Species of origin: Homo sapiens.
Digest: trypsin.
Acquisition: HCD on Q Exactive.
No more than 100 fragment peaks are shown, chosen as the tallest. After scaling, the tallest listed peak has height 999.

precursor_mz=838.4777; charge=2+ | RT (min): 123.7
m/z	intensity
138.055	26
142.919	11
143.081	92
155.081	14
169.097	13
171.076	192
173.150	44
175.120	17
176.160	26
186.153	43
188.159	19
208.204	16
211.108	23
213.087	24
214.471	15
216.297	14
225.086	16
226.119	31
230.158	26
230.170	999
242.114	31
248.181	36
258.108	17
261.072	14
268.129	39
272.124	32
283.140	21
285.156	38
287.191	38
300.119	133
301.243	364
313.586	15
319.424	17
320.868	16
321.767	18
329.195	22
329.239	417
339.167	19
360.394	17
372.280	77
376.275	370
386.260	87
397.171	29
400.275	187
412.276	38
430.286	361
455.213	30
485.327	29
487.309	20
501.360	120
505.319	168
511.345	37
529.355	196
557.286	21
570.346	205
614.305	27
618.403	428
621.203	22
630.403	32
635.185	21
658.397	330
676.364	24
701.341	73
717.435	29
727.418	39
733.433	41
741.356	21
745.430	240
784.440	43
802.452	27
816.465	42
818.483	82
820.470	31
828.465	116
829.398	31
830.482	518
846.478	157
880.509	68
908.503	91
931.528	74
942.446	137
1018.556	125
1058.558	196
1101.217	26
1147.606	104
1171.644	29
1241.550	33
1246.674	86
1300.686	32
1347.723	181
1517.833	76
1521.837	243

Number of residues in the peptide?
It contains 11 residues.

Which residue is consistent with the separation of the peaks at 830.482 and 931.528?
Observed difference: 101.046. Matching residue: threonine (T). Residue mass: 101.048.

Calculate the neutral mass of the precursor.
1674.941 Da, obtained as 2 × (m/z − 1.00728).

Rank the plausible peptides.
(tmt)-VTVESTPDLEK(tmt) (secure, 99%)

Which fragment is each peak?
213.087 [int. PD], 230.170 [whole tag], 301.243 [a1], 329.239 [b1], 376.275 [y1], 412.276 [b2-18], 430.286 [b2], 455.213 [int. PDLE], 487.309 [y2-18], 501.360 [a3], 505.319 [y2], 511.345 [b3-18], 529.355 [b3], 618.403 [y3], 630.403 [a4], 658.397 [b4], 717.435 [a5], 727.418 [b5-18], 733.433 [y4], 745.430 [b5], 818.483 [a6], 828.465 [b6-18], 830.482 [y5], 846.478 [b6], 931.528 [y6], 1018.556 [y7], 1058.558 [b8], 1147.606 [y8], 1171.644 [b9], 1246.674 [y9], 1300.686 [b10], 1347.723 [y10]

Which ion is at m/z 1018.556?
m/z 1018.556 = y7; the last 7 residues (STPDLEK), charge 1+.